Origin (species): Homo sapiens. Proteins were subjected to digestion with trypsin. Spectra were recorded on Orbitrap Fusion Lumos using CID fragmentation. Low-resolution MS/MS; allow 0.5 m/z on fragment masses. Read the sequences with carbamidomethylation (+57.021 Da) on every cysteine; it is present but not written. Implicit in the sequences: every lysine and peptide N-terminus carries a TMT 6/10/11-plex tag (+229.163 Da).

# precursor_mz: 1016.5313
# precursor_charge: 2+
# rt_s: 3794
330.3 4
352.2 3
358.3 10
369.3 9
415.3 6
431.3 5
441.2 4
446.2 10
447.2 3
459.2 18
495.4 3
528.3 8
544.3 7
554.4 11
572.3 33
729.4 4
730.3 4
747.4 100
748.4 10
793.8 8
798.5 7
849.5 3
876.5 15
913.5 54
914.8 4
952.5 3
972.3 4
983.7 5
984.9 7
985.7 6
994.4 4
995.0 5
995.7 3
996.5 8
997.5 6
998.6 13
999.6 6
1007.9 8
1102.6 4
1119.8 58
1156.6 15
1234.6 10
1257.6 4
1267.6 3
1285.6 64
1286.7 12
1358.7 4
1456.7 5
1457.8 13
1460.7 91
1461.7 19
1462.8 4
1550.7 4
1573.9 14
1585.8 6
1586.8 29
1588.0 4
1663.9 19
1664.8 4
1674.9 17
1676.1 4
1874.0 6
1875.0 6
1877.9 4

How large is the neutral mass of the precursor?
Using (m/z − 1.00728) × 2, the mass is 2031.048 Da.

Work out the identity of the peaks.
y3 +PPR 369.3
y7 747.4
y8 +E 876.5
y10 +NE 1119.8
y11 +D 1234.6
y13 +PE 1460.7
y14 +L 1573.9
y15 +T 1674.9
b1 +Q 358.3
b2 +T 459.2
b3 +L 572.3
b5 +PE 798.5
b6 +D 913.5
b8 +NE 1156.6
b9 +E 1285.6
b12 +PPA 1550.7
b13 +L 1663.9
y3-NH3 352.2
y7-H2O 729.4
y10-NH3 1102.6
b2-H2O 441.2
b3-H2O 554.4
b9-H2O 1267.6
a1 330.3
a2 431.3
a3 544.3
a9 1257.6
parent-H2O^2+ 1007.9
y7 iso1 748.4
b9 iso1 1286.7
b13 iso1 1664.8

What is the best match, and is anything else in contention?
1. QTLPEDNEEPPALPPR - 99%

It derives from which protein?
Hematopoietic lineage cell-specific protein (HCLS1, P14317), residues 332 to 347.

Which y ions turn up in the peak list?
y3, y7, y8, y10, y11, y13, y14 and y15.